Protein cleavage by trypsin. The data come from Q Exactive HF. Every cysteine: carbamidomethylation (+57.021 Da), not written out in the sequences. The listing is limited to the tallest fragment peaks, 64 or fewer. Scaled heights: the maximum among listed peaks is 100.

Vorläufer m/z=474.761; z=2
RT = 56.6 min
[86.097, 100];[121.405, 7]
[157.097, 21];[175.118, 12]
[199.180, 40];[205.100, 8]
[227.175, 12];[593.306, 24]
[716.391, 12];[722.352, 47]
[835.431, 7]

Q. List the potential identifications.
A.
1. ILEAAFER | 0.99

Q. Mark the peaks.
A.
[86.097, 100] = immonium L/I;[121.405, 7] = ?
[157.097, 21] = ?;[175.118, 12] = y1
[199.180, 40] = a2;[205.100, 8] = ?
[227.175, 12] = b2;[593.306, 24] = y5
[716.391, 12] = ?;[722.352, 47] = y6
[835.431, 7] = y7